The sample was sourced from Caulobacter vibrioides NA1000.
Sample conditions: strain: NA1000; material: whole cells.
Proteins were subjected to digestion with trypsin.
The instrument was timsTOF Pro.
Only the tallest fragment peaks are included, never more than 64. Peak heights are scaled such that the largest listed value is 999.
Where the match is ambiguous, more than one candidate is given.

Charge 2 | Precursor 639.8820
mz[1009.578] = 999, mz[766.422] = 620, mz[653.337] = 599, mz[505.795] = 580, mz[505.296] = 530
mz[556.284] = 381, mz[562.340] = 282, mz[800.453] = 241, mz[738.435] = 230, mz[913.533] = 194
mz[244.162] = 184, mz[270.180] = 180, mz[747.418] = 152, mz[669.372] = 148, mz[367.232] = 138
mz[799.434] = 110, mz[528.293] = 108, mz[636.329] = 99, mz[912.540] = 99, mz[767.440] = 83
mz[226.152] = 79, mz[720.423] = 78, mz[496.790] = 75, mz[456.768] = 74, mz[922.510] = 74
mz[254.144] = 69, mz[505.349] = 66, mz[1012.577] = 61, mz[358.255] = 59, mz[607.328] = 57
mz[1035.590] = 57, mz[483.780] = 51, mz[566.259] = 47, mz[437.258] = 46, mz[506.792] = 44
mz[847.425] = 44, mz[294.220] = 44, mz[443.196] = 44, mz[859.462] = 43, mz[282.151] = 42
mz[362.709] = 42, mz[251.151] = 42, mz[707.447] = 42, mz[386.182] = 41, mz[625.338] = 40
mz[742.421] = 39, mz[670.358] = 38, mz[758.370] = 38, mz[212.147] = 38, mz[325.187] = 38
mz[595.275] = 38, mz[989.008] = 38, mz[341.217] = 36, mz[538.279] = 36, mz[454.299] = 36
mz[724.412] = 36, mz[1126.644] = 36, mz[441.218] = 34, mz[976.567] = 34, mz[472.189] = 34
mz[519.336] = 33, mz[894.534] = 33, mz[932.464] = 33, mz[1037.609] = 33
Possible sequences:
- GVLPLGTFHIPK | 0.99
Modifications: none
Calculated monoisotopic mass: 1277.7496 Da
Intensity explained: 51%
Backbone bonds with an ion: 6 of 11
From protein: Leucyl/phenylalanyl-tRNA--protein transferase (aat, B8GWN5)
Protein positions: 39-50
Precursor neutral mass: 1277.749 Da
Assigned peaks:
y2-H2O 226.152
y2 244.162
b3 270.180
y6-H2O^2 362.709
b4 367.232
int(TFH) 386.182
y8^2 456.768
y9-NH3^2 496.790
y9^2 505.296
y9^2 M+1 505.795
b6-H2O 519.336
int(PLGTFH) 653.337
y6-H2O 724.412
y6 742.421
b8-H2O 767.440
y7 799.434
y8 912.540
b9 922.510
y9 1009.578
b10 1035.590